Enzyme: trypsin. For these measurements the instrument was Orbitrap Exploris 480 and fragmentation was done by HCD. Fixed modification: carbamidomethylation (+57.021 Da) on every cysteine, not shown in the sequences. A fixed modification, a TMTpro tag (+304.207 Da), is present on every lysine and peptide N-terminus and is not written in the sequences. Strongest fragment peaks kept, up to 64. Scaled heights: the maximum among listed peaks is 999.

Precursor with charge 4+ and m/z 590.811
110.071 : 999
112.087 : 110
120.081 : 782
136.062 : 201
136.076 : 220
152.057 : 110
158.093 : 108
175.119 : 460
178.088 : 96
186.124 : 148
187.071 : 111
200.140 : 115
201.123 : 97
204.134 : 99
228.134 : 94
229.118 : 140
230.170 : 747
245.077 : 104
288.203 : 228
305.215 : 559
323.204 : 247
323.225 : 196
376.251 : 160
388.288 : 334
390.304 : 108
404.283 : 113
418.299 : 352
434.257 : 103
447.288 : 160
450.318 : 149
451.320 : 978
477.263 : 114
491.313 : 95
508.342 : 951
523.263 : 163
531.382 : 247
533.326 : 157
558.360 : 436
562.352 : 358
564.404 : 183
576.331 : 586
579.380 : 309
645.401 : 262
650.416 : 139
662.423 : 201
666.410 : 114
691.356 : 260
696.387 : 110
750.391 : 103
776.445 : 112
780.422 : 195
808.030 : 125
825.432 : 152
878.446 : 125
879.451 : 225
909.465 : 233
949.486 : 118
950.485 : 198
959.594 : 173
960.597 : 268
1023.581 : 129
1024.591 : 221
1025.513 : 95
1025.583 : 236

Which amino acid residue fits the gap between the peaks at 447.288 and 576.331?
The two peaks differ by 129.043; this matches glutamate (E), residue mass 129.043.

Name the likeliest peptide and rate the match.
* AAEFGEPTSEQTGTAAGK (high)

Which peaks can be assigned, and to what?
451.320 [y1] | 508.342 [y2] | 579.380 [y3] | 650.416 [y4] | 376.251 [b1] | 447.288 [b2] | 576.331 [b3] | 780.422 [b5] | 909.465 [b6] | 491.313 [y2-NH3] | 562.352 [y3-NH3] | 120.081 [F immonium] | 305.215 [tag ion]

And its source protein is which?
Supervillin (SVIL, O95425), residues 1055 to 1072.

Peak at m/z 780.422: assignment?
What appears at m/z 780.422 is b5, namely the first 5 residues (AAEFG), charge 1+.